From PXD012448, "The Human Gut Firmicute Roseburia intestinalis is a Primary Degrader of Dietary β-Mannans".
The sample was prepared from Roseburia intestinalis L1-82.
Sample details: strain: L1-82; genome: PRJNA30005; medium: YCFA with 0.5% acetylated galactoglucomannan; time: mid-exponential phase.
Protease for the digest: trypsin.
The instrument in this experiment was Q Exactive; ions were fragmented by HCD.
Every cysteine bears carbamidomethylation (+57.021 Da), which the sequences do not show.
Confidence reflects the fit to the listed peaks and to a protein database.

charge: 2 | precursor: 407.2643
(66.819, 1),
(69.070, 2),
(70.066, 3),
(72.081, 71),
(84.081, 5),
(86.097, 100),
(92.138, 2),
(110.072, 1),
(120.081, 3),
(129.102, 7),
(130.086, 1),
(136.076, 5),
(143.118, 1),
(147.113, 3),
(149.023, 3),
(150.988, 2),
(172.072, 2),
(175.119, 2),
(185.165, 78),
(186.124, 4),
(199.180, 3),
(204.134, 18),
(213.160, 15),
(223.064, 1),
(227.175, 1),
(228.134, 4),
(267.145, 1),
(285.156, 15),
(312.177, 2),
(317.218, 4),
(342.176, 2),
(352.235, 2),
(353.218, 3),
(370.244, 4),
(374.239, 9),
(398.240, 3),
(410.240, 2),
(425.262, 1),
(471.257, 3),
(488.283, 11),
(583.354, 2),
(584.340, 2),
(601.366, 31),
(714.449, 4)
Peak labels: 86.097 (imm(L/I)), 185.165 (a2), 72.081 (imm(V)), 601.366 (y6), 204.134 (y2), 285.156 (int. LNG), 213.160 (b2), 488.283 (y5), 374.239 (y4), 129.102 (y1-H2O), 84.081 (imm(K-NH3)), 317.218 (y3), 186.124 (y2-H2O), 714.449 (y7), 228.134 (int. LN), 199.180 (int. IL-CO), 147.113 (y1), 398.240 (int. ILNG), 471.257 (y5-NH3), 172.072 (int. NG), 342.176 (int. NGLG), 584.340 (y6-NH3), 130.086 (y1-NH3), 227.175 (int. IL)
Possible sequences:
#1 VILNGLGK 0.99
PTMs: none | Chemical formula: C37H68N10O10 | Matched intensity: 90% | Backbone bonds with an ion: 7 of 7 | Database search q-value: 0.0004 | From protein: GGGtGRT protein (RIL182_01792, C7GFG3) | Location: 151-158 | Species: Roseburia intestinalis | Residues the ladder does not order: none